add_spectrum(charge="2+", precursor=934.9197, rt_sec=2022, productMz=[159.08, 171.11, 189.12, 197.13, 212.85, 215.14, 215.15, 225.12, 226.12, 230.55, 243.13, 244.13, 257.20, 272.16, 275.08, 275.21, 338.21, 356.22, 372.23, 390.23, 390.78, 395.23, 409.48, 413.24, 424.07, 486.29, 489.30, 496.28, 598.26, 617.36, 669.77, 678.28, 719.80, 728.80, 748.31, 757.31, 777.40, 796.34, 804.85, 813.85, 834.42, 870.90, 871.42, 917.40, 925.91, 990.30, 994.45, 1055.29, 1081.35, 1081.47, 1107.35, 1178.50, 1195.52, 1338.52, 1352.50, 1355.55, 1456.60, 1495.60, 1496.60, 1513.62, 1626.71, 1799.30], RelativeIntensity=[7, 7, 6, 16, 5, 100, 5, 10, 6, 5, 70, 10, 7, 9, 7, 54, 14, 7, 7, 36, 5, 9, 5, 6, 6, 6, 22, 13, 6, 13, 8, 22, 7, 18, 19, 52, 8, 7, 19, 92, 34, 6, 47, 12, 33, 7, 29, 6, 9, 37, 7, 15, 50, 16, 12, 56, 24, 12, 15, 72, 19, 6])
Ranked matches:
1. EILGTC(cam)NSC(cam)GC(cam)QVDKK, almost certain
Modified residues: carbamidomethylation on C6, carbamidomethylation on C9 and carbamidomethylation on C11
Calculated monoisotopic mass: 1867.8227 Da
Error: +1.2 ppm
Share of listed intensity explained: 85%
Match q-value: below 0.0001
Protein: 60S ribosomal protein L12, putative (EHI_030710, C4M1E1)
Residues: 133-148
Neutral mass: 1867.825 Da
Order not fixed by the main ion series: E1-I2
Labelled peaks: 215.14 [a2] | 813.85 [y14^2] | 1513.62 [y13] | 243.13 [b2] | 1355.55 [y11] | 275.21 [y2] | 757.31 [y13^2] | 1195.52 [y10] | 1081.47 [y9] | 390.23 [y3] | 834.42 [y7] | 925.91 [p-H2O^2] | 994.45 [y8] | 1456.60 [y12] | 678.28 [y11^2] | 489.30 [y4] | 1626.71 [y14] | 748.31 [y13-H2O^2] | 804.85 [y14-H2O^2] | 728.80 [y12^2] | 1338.52 [y11-NH3] | 1178.50 [y10-NH3] | 1496.60 [y13-NH3] | 338.21 [b3-H2O] | 496.28 [b5-H2O] | 617.36 [y5] | 1495.60 [y13-H2O] | 244.13 [internal-DK] | 225.12 [b2-H2O] | 272.16 [internal-LGT] | 395.23 [b4-H2O] | 777.40 [y6] | 669.77 [y11-NH3^2] | 159.08 [internal-GT] | 719.80 [y12-H2O^2] | 171.11 [internal-LG] | 257.20 [y2-H2O] | 372.23 [y3-H2O] | 275.08 [internal-C(cam)N] | 356.22 [b3] | 598.26 [y10^2] | 413.24 [b4]

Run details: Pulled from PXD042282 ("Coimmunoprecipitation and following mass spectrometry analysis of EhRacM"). Organism: Entamoeba histolytica HM-1:IMSS. Digested with trypsin. The experiment used Orbitrap Fusion Lumos as its mass spectrometer.